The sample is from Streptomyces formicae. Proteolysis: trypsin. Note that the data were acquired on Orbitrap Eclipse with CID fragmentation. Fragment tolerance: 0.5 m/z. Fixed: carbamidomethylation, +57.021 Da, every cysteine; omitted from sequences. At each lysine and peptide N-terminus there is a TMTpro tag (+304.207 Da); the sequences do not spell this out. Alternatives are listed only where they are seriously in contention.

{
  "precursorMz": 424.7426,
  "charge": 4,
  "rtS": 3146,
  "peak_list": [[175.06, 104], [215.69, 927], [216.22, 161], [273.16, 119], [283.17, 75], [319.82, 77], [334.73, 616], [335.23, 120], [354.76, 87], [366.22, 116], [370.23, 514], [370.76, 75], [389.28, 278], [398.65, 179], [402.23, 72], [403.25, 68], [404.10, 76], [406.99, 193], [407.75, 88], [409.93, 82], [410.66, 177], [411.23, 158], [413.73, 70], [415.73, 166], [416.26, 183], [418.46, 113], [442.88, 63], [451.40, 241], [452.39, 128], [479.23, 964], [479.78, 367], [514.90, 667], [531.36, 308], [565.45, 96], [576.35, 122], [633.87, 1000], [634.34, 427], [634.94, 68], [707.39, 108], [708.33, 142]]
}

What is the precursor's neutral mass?
The expression (m/z − 1.00728) × 4 evaluates to 1694.941 Da.

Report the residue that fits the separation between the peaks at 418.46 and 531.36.
The gap amounts to 112.90; the matching residue is leucine or isoleucine (L/I) at residue mass 113.08.

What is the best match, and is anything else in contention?
LLHAPEADDVRR
Conf.: confident, 99%

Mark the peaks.
175.06 → y1
215.69 → y3^2
273.16 → y4^2
366.22 → y6^2
479.23 → y8^2
514.90 → y9^2
418.46 → b1
531.36 → b2
334.73 → b3^2
370.23 → b4^2
576.35 → b8^2
633.87 → b9^2

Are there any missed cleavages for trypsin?
After R11; 1 in total.

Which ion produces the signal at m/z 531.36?
Peak m/z 531.36 -> b2: the first 2 residues (LL), charge 1+.

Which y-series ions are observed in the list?
y1, y3, y4, y6, y8 and y9.